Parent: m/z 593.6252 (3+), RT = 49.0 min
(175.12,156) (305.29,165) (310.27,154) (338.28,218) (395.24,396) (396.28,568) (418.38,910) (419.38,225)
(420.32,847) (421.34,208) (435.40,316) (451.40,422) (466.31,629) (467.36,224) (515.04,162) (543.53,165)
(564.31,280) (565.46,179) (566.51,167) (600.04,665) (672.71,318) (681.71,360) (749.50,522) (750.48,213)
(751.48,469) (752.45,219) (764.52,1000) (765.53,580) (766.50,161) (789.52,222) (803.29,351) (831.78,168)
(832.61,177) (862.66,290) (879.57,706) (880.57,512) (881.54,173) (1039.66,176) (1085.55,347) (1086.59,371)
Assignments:
m/z 175.12: y(1)
m/z 338.28: y(2)
m/z 418.38: b(1)
m/z 419.38: b(1)+i
m/z 466.31: y(3)
m/z 467.36: y(3)+i
m/z 515.04: b(5)(2+)
m/z 543.53: b(6)(2+)
m/z 564.31: y(4)-NH3
m/z 600.04: y(9)(2+) or b(7)(2+)
m/z 681.71: y(10)(2+)
m/z 751.48: y(6)
m/z 752.45: y(6)+i
m/z 803.29: b(10)(2+)
m/z 1085.55: b(6)
First choice: [iTRAQ8plex]-IYW[Dioxidation]NDGLDQYR
Probability correct: 70%
Runners-up: something else (confidence 30%)
Neutral mass: 1777.854 Da

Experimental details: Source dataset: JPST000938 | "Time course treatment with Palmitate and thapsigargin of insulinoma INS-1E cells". Sample origin: Rattus rattus. The sample: material: INS-1E insulinoma cells; strain: INS-1E. The peptides result from digestion with trypsin. The peptide ions were fragmented by CID; the mass spectrometer was LTQ Orbitrap Velos. Fragment m/z values are accurate only to about 0.5.